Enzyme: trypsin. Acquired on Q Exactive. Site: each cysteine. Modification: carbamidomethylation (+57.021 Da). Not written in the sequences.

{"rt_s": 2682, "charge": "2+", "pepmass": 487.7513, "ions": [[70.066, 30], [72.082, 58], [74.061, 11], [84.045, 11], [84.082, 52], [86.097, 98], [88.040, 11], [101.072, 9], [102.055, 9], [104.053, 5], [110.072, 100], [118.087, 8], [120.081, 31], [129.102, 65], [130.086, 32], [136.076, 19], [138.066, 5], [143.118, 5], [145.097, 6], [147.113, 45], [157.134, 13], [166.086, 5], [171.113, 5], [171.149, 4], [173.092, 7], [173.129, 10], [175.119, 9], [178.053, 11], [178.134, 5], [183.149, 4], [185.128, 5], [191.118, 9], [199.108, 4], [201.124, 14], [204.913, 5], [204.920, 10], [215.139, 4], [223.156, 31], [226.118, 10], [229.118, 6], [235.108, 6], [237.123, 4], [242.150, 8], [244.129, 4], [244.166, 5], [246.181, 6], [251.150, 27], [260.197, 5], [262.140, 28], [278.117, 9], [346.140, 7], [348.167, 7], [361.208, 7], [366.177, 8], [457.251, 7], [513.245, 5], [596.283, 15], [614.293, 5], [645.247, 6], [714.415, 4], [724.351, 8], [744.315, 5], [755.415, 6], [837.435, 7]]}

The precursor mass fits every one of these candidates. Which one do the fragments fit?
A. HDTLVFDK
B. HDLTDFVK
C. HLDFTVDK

Best fit: C

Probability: 0.99
Identified fragments: 72.08: imm. V, 74.06: imm. T, 84.08: imm. K-NH3, 86.10: imm. L/I, 88.04: imm. D, 110.07: imm. H, 120.08: imm. F, 129.10: y1-H2O, 130.09: y1-NH3, 147.11: y1, 173.13: int(TV-CO), 201.12: int(TV), 223.16: a2, 229.12: int(LD), 244.13: y2-H2O, 251.15: b2, 262.14: y2, 348.17: b3-H2O, 361.21: y3, 366.18: b3, 513.25: b4, 596.28: b5-H2O, 614.29: b5, 724.35: y6, 837.44: y7